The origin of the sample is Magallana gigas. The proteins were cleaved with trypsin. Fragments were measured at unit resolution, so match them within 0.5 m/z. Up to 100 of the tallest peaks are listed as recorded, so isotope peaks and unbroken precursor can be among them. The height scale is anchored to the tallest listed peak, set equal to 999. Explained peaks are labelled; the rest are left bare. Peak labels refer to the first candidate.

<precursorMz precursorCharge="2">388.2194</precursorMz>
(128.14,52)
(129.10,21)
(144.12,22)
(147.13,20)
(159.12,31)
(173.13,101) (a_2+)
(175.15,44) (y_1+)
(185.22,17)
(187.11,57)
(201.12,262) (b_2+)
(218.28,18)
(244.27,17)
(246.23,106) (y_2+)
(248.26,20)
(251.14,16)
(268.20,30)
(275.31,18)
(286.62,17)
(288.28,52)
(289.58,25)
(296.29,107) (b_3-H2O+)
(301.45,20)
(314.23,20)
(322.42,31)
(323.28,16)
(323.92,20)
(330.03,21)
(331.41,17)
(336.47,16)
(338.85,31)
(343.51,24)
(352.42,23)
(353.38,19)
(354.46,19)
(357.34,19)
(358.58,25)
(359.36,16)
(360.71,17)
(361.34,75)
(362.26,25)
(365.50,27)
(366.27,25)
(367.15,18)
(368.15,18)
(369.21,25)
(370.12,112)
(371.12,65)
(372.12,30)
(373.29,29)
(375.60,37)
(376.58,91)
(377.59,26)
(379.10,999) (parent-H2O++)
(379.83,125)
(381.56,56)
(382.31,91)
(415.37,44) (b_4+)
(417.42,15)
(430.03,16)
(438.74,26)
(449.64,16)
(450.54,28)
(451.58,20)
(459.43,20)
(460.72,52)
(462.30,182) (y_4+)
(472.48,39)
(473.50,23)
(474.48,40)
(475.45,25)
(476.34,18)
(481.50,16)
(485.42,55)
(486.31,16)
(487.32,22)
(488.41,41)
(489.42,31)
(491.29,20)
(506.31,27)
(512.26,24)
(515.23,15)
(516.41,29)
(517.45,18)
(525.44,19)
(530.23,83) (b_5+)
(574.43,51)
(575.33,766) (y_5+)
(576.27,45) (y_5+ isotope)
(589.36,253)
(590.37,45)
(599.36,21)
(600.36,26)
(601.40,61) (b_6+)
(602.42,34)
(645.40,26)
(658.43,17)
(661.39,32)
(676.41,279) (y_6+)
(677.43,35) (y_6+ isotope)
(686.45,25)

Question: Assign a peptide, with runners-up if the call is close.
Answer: VTLTDAR - very high

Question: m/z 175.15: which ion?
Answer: The peak at m/z 175.15 is the ion y_1+, which here means the last residue (R), charge 1+.